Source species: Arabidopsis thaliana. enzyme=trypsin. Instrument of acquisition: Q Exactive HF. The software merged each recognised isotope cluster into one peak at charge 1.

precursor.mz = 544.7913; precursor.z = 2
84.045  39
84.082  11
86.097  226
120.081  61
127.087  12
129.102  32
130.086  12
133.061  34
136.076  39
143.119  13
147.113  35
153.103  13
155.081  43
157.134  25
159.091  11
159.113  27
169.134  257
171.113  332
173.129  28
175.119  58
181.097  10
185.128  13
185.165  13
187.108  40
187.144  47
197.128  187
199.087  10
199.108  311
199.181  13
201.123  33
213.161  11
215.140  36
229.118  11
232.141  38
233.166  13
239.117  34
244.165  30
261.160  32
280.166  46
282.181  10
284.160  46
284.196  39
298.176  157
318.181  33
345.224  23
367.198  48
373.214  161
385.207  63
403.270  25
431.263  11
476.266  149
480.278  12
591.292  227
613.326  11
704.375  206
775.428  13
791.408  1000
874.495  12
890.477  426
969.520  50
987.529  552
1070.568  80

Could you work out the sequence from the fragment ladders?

The precursor has m/z 544.7913 and charge 2+, which gives a neutral mass of 1087.568 Da.

y series, read from the C-terminus, starting from water plus a proton (19.018):
y1 175.119: +156.101 = R
y2 232.141: +57.022 = G
y3 345.224: +113.083 = L/I
y4 476.266: +131.042 = M
y5 591.292: +115.026 = D
y6 704.375: +113.083 = L/I
y7 791.408: +87.033 = S
y8 890.477: +99.069 = V
y9 987.529: +97.052 = P
Last y ion to MH+: 101.05 = T

b series, read from the N-terminus, beginning at a proton (1.007):
b2 199.108: +198.101 = maybe P + T; order not shown
b3 298.176: +99.068 = V
b4 385.207: +87.031 = S

Peptide: TPVSLDMLGR | calculated mass: 1087.570 Da. The masses do not tell L from I, so that choice is not read from the ladders.

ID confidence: 99%
Interpreted peaks: immonium L/I (86.097); int VS-CO (159.113); int PV-CO (169.134); a2 (171.113); int SL-CO (173.129); y1 (175.119); b2-H2O (181.097); int VS (187.108); int PV (197.128); b2 (199.108); int SL (201.123); int LD (229.118); y2 (232.141); b3-H2O (280.166); int PVS (284.160); b3 (298.176); y3 (345.224); b4-H2O (367.198); b4 (385.207); y4 (476.266); b5-H2O (480.278); y5 (591.292); y6 (704.375); y7 (791.408); y8 (890.477); y9-H2O (969.520); y9 (987.529)